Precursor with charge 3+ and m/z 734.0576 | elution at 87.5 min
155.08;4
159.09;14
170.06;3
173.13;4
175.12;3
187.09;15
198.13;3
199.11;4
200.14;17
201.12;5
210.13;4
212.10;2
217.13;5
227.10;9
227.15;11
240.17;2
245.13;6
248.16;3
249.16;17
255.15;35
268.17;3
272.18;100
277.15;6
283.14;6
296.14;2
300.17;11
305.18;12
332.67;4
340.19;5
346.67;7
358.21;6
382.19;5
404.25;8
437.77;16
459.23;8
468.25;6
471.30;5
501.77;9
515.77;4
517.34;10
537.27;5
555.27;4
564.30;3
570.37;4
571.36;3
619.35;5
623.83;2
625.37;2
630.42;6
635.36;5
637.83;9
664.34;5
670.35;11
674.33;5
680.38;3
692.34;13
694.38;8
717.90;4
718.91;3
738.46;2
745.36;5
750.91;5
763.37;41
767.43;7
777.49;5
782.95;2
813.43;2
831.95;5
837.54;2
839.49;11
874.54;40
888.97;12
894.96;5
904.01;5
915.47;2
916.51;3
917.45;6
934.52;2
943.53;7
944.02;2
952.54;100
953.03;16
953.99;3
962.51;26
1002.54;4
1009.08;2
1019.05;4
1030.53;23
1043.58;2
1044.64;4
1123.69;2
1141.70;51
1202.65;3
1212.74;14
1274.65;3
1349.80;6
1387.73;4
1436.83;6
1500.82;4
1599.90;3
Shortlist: {"YLFNEVNTRFPSLPFSLR": "high"}
Mods: none; Chemical formula: C104H154N26O27; Calculated mass: 2199.1477 Da; Error: +1.5 ppm; Backbone bonds with an ion: 8 of 17; Organism: Ectocarpus siliculosus
Assigned peaks: y1 at 175.12, a2 at 249.16, b2 at 277.15, y3-NH3 at 358.21, y5 at 619.35, y12++ at 717.90, y13++ at 767.43, y14++ at 831.95, y15++ at 888.97, y16-NH3++ at 953.99, y16++ at 962.51, y17++ at 1019.05

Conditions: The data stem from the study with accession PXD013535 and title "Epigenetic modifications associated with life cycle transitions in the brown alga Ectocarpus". Taxonomy: Ectocarpus siliculosus. Recorded for this sample: strain: Ec32; material: histones from isolated nuclei; extract: acid-extracted histones, SDS-PAGE gel band, protease digest. Cleavage enzyme: trypsin. Acquired on Q Exactive HF-X with HCD.